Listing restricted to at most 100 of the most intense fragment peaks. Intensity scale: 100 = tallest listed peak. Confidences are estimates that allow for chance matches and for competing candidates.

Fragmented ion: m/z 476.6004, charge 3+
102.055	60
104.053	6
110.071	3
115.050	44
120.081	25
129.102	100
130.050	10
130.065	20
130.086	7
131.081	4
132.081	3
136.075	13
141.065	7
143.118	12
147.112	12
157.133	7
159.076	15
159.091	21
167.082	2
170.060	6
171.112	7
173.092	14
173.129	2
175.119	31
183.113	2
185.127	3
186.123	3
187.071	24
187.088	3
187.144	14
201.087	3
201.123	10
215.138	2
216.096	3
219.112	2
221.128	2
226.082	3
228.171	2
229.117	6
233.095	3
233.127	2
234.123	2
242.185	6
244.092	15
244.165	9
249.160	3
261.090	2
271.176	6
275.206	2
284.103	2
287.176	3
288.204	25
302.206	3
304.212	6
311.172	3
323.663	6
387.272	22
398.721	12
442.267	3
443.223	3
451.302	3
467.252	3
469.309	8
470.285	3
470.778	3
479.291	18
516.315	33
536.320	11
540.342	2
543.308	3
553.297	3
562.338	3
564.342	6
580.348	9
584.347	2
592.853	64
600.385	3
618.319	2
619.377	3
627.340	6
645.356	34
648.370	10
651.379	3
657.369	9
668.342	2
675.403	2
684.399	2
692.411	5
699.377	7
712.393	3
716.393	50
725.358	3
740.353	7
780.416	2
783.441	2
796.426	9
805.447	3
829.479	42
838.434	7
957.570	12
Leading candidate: GGEGGIKLAEEVLR (confidence 50%) or GGEGGIKLAEEVIR (confidence 50%)
These differ only by I and L, which have the same mass.
What each peak is (best match): {"E immonium": 102.055, "b2": 115.050, "internal GI-28": 143.118, "internal LA-28": 157.133, "internal GE-28": 159.076, "internal GI": 171.112, "internal AE-28": 173.092, "y1": 175.119, "internal LA": 185.127, "internal GE": 187.071, "internal AE": 201.087, "internal EV-28": 201.123, "a3": 216.096, "b3-18": 226.082, "internal EV": 229.117, "internal IK": 242.185, "b3": 244.092, "y2-17": 271.176, "y2": 288.204, "y3": 387.272, "internal KLAE": 442.267, "y8-18^2": 470.285, "y8-17^2": 470.778, "y8^2": 479.291, "y4": 516.315, "y10^2": 564.342, "y11-17^2": 584.347, "y11^2": 592.853, "b13^2": 627.340, "y5": 645.356, "y12-18^2": 648.370, "y12^2": 657.369, "a8": 684.399, "b8": 712.393, "y6": 716.393, "b9": 783.441, "y7": 829.479, "y8": 957.570}

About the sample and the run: The enzyme used for digestion was trypsin.